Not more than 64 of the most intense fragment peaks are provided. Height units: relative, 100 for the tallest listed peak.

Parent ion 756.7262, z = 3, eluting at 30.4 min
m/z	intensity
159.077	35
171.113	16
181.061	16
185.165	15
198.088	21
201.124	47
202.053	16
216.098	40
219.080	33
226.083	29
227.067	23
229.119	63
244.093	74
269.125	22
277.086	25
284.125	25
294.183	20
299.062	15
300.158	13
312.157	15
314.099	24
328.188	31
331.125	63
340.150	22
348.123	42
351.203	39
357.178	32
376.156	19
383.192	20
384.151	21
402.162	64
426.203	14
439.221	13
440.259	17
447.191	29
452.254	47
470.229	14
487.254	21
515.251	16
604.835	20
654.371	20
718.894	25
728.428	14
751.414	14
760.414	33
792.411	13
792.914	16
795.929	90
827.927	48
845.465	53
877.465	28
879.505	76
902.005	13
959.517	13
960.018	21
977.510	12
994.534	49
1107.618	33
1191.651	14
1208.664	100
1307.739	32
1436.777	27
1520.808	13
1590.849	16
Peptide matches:
1) ASQDLVAM(ox)EVTLDGRTITGFK (prob. 99%)
Elemental formula: C97H162N26O34S; Share of listed intensity explained: 81%; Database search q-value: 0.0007; Protein: Uncharacterized protein (NITMOv2_4476, A0A0K2GIT2); Location: 146-166; Species: Nitrospira moscoviensis
What each peak is: 1208.664 y(11), 795.929 y(15)-64^2+, 879.505 y(8), 244.093 int. QD, 402.162 b(4), 229.119 int. DL, 331.125 int. SQD, 845.465 y(16)-64^2+, 994.534 y(9), 827.927 y(15)^2+, 452.254 y(4), 201.124 int. VT, 348.123 int. AM(ox)E, 216.098 int. SQ, 351.203 y(3), 159.077 b(2), 1107.618 y(10), 219.080 int. AM(ox), 760.414 y(14)-64^2+, 1307.739 y(12), 357.178 int. QDL, 328.188 int. DLV, 447.191 int. VAM(ox)E, 877.465 y(16)^2+, 1436.777 y(13), 277.086 int. M(ox)E, 718.894 y(13)^2+, 269.125 b(3)-18, 384.151 b(4)-18, 198.088 int. SQ-18, 487.254 a(5), 654.371 y(12)^2+, 604.835 y(11)^2+, 294.183 y(2), 376.156 int. M(ox)EV, 440.259 y(8)^2+, 515.251 b(5), 792.914 y(14)^2+ iso1, 1590.849 y(15)-64, 171.113 int. VA, 1191.651 y(11)-17, 792.411 y(14)^2+, 977.510 y(9)-17

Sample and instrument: The origin of the sample is Nitrospira moscoviensis. The digest was prepared with trypsin. These spectra were measured on Q Exactive.